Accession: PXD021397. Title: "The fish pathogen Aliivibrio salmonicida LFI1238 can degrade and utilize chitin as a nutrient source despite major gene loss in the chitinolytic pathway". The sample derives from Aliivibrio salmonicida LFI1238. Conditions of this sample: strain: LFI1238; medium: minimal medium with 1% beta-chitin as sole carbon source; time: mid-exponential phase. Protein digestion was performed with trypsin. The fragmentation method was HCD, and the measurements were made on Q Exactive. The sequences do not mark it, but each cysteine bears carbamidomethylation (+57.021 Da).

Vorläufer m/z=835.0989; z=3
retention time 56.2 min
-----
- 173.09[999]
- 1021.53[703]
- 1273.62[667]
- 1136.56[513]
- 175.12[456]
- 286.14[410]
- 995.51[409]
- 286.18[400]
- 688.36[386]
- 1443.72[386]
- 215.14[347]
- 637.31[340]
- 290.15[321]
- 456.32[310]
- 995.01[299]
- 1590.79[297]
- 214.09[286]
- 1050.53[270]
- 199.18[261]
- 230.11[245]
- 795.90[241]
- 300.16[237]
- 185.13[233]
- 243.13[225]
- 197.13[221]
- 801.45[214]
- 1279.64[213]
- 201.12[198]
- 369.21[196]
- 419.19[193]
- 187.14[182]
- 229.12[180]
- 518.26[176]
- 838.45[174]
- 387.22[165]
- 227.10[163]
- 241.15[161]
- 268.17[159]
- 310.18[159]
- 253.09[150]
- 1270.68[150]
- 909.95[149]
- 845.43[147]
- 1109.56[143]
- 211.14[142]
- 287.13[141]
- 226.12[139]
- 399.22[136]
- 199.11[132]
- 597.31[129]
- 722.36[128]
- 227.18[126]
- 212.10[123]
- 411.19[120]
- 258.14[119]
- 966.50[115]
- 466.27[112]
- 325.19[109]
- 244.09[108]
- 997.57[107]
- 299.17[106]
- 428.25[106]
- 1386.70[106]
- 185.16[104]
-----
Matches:
- TALTQGLEVFGIHDGYLGLVEDR (very strong)
Modifications: none
Formula: C112H175N29O36
Matched intensity: 75%
Cleavages seen: 19 of 22
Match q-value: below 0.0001
Organism: Aliivibrio salmonicida
Peak labels: b2+ = 173.09 | y9+ = 1021.53 | y11+ = 1273.62 | y10+ = 1136.56 | y1+ = 175.12 | y18++ iso1 = 995.51 | b3+ = 286.18 | y6+ = 688.36 | y13+ = 1443.72 | LT internal = 215.14 | y11++ = 637.31 | y2+ = 290.15 | y18++ = 995.01 | y14+ = 1590.79 | y19-NH3++ = 1050.53 | TQ internal = 230.11 | y14++ = 795.90 | GLE internal = 300.16 | AL internal = 185.13 | LE internal = 243.13 | LT-H2O internal = 197.13 | y7+ = 801.45 | EV-CO internal = 201.12 | b4-H2O+ = 369.21 | y3+ = 419.19 | LT-CO internal = 187.14 | EV internal = 229.12 | y4+ = 518.26 | b4+ = 387.22 | b3-H2O+ = 268.17 | HD internal = 253.09 | y16++ = 909.95 | y15++ = 845.43 | y20++ = 1109.56 | TQG internal = 287.13 | GLEV internal = 399.22 | y13++ = 722.36 | TQ-H2O internal = 212.10 | y17++ = 966.50 | QGL internal = 299.17 | y12+ = 1386.70